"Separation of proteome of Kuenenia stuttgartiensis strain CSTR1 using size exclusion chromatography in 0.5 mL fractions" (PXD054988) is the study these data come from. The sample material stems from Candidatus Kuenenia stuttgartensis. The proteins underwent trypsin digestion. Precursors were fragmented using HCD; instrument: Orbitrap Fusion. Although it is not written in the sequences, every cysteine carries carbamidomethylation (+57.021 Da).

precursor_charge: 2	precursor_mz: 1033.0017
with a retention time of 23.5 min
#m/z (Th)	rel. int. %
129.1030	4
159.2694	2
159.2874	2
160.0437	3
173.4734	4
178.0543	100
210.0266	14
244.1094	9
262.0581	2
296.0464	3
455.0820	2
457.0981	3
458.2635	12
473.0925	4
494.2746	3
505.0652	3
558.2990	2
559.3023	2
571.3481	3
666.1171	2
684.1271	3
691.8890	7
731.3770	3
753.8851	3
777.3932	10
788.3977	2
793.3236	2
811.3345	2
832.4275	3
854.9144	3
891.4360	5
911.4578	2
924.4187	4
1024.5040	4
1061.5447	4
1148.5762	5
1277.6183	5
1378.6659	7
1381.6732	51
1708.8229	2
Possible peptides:
  GWISDKTESGINPGEGYVR: 0.99
Mods: none | Chemical formula: C90H137N25O31 | Theoretical neutral mass: 2063.9912 Da | Error: -1.2 ppm | Intensity explained: 22% | Bonds covered: 10 of 18 | From protein: LL-diaminopimelate aminotransferase (dapC, Q1Q3U7) | Taxon: Kuenenia stuttgartiensis | Termini: one end was not made by the enzyme | Stretches of unproven order: G1-W2, S4-D5, G10-I11, P13-E15, G16-R19
Fragment annotation: b2 at 244.1094 | y4 at 494.2746 | y14^2+ at 753.8851 | y7 at 777.3932 | b7 at 788.3977 | y16^2+ at 854.9144 | y8 at 891.4360 | y17^2+ at 911.4578 | prec-NH3^2+ at 1024.5040 | y10 at 1061.5447 | y11 at 1148.5762 | y12 at 1277.6183 | y13 at 1378.6659 | y16 at 1708.8229